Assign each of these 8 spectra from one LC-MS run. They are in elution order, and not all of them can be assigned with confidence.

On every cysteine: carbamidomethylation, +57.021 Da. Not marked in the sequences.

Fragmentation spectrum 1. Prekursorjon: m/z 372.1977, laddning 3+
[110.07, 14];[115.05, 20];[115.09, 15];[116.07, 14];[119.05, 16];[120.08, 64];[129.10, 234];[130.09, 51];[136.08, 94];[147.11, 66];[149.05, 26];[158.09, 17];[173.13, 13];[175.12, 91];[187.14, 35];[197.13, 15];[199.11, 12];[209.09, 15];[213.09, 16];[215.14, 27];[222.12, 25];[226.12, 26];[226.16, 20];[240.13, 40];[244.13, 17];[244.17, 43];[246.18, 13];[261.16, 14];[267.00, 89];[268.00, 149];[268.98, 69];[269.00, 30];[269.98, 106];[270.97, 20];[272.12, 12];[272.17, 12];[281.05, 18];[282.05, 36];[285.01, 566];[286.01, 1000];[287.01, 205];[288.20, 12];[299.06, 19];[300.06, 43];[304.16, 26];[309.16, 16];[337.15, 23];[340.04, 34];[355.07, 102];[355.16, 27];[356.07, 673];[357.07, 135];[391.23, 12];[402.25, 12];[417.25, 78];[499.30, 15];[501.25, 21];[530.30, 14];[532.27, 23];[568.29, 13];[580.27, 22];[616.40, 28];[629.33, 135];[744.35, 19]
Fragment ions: 629.33: y5, 175.12: y1, 417.25: y3, 215.14: a2, 304.16: y2, 532.27: y4, 501.25: y8++, 744.35: y6, 158.09: y1-NH3
Proposed sequence: LEKDPDLER
Confidence: 0.90
Could also be: none
Bonds covered: 7 of 8
Observed mass: 1113.571 Da

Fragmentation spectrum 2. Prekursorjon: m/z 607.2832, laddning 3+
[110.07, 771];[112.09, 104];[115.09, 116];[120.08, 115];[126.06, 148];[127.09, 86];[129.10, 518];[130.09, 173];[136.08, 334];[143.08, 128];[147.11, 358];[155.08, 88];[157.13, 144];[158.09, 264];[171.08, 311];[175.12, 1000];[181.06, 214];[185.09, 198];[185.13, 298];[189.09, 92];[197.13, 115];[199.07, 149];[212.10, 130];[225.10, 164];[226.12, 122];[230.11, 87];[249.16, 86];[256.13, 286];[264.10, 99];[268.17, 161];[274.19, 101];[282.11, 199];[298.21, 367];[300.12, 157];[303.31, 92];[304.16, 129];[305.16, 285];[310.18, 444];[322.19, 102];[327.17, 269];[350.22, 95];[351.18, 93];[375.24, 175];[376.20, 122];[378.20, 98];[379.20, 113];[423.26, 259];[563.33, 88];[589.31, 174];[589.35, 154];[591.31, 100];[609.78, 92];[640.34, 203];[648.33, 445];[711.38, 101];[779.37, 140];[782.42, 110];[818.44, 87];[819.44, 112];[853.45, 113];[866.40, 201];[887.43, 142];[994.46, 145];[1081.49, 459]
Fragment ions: 175.12: y1, 110.07: imm(H), 1081.49: y10, 648.33: y6, 158.09: y1-NH3, 866.40: y8, 375.24: y3, 300.12: b3-H2O, 199.07: b2-H2O, 994.46: y9, 779.37: y7, 212.10: internal TAG-H2O, 112.09: imm(R-NH3), 591.31: y5, 351.18: internal GGVH, 609.78: y11++, 189.09: a2, 230.11: internal TAG
Proposed sequence: ESTAGGVHSQSMGSELSR
Confidence: 0.99
Could also be: none
Bonds covered: 9 of 17
Observed mass: 1818.828 Da

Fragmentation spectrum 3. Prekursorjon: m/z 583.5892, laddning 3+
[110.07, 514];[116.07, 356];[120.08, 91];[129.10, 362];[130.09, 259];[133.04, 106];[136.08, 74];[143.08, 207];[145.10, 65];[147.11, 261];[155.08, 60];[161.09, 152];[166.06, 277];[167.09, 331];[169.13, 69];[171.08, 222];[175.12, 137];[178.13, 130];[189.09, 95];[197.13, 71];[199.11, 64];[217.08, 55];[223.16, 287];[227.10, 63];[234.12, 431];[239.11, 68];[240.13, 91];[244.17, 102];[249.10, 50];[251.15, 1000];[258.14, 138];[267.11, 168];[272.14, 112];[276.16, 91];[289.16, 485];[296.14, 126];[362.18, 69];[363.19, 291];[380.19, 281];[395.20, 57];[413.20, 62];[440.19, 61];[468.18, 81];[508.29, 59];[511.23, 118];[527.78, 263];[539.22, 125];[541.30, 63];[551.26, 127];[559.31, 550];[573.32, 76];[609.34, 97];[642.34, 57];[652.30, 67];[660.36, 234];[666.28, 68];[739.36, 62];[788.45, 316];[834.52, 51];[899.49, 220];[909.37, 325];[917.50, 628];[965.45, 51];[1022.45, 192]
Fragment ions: -
Proposed sequence: no confident match
Observed mass: 1747.746 Da

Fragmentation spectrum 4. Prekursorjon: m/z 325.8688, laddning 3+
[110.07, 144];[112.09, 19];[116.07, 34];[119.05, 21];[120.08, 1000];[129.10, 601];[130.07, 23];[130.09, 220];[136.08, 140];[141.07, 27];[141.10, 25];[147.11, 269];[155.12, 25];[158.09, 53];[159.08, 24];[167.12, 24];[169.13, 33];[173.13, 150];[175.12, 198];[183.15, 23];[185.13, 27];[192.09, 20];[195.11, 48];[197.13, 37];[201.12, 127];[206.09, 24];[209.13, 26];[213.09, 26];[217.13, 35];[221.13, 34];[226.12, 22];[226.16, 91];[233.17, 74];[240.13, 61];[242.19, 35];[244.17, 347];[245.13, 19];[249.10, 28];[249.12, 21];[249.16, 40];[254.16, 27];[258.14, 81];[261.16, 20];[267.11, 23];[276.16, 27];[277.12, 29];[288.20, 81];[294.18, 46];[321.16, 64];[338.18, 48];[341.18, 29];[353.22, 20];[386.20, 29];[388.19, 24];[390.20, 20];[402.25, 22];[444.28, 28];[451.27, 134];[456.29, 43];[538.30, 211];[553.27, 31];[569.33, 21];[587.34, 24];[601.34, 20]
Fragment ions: 120.08: imm(F), 129.10: y1-H2O, 244.17: y2, 147.11: y1, 130.09: y1-NH3, 226.16: y2-H2O, 233.17: a2, 587.34: y5, 569.33: y5-H2O, 601.34: b5-H2O, 261.16: b2
Proposed sequence: FLKETIPK
Confidence: 0.95
Could also be: none
Bonds covered: 4 of 7
Observed mass: 974.585 Da

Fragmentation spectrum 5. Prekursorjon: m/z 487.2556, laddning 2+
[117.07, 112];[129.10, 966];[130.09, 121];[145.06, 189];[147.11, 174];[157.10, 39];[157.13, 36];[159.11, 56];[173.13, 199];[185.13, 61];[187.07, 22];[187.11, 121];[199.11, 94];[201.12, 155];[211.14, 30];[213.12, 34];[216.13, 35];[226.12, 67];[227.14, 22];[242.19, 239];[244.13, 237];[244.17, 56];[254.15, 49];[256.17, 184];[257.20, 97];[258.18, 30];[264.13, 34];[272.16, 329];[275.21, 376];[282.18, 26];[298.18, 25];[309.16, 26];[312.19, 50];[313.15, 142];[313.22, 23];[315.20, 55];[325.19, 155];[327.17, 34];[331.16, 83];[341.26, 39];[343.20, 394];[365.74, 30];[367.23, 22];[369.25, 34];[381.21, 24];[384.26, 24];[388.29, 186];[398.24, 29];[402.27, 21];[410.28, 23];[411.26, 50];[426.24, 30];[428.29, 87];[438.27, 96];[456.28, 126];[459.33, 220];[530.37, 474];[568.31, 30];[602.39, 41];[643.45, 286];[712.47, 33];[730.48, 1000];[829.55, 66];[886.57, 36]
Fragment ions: -
Proposed sequence: no confident match
Observed mass: 972.497 Da

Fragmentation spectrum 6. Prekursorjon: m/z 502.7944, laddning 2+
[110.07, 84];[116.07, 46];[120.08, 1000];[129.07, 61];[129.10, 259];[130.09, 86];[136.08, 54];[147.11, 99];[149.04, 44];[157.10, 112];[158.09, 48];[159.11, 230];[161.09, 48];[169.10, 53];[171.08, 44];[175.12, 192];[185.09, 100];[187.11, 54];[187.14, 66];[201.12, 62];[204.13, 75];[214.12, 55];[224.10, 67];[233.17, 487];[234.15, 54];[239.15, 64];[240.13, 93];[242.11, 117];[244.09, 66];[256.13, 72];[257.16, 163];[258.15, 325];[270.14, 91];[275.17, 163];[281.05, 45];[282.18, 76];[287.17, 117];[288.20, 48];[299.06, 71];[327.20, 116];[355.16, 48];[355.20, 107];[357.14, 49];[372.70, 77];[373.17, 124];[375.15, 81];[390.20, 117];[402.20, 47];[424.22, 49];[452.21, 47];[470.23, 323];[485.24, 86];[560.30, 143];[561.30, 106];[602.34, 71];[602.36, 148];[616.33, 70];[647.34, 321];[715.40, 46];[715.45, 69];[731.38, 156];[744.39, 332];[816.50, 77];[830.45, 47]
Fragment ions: 175.12: y1, 602.36: y5, 816.50: y7, 715.45: y6, 288.20: y2, 158.09: y1-NH3, 161.09: a2, 171.08: b2-H2O
Proposed sequence: TSTLSQVLR
Confidence: 0.90
Could also be: none
Bonds covered: 5 of 8
Observed mass: 1003.574 Da

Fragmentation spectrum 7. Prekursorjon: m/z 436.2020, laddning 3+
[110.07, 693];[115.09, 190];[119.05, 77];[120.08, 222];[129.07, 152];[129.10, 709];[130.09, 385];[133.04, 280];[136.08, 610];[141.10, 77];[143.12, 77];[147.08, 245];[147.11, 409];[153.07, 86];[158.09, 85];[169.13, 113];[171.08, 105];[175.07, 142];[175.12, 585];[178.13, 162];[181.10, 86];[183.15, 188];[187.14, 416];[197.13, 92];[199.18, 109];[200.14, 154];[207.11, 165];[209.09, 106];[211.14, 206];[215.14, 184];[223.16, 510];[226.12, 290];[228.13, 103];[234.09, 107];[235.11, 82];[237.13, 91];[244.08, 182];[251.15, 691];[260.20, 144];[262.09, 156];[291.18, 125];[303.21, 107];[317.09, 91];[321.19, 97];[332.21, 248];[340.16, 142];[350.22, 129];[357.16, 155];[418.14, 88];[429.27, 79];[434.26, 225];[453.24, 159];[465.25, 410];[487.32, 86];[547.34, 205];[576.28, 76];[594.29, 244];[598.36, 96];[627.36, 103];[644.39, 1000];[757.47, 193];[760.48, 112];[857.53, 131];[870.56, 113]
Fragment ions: -
Proposed sequence: not identified
Observed mass: 1305.584 Da

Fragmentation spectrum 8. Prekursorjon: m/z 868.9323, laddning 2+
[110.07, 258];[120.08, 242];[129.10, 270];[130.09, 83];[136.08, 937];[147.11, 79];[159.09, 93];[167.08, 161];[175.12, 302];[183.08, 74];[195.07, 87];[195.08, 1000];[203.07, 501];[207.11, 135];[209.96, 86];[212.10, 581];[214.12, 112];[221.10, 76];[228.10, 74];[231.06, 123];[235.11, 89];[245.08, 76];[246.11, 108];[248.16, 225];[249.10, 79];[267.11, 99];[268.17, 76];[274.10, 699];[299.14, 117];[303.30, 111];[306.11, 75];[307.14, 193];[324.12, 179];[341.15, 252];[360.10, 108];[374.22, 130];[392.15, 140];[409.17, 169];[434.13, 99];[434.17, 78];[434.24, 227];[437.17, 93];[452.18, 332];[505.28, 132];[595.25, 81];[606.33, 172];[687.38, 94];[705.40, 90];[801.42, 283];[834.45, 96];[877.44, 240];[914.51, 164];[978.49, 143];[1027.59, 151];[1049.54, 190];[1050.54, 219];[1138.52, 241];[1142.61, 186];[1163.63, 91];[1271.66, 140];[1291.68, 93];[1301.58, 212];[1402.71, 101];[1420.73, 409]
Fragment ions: 175.12: y1, 801.42: y7, 110.07: imm(H), 1142.61: y10, 914.51: y8, 1027.59: y9, 1271.66: y11, 374.22: y3, 595.25: b5, 183.08: b2-NH3
Proposed sequence: AQEHEDLLGQLEAQR
Confidence: 0.90
Could also be: none
Bonds covered: 7 of 14
Observed mass: 1735.850 Da
Another precursor seems to contribute: SDAYYCTGDVTAWTK/2 at m/z 869.38, with 147.11: y1, 203.07: b2, 248.16: y2, 274.10: b3, 434.24: y3, 437.17: b4, 505.28: y4, 606.33: y5, 705.40: y6, 877.44: y8, 978.49: y9, 1138.52: y10, 1301.58: y11

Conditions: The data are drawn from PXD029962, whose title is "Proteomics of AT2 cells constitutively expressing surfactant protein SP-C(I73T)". The origin of the sample is Mus musculus. AT2 cells isolated, proteins extracted by MPLEx, reduced, alkylated, trypsin digested, C18 desalted; nanoLC (70 cm C18) on Q Exactive HF-X, data-dependent HCD, label-free. Recorded for this sample: strain: C57BL/6J; material: isolated lung alveolar type 2 cells; genotype: Sftpc I73T knock-in (I73T/CreERT). The protease here was trypsin. Tandem mass spectra were obtained by HCD.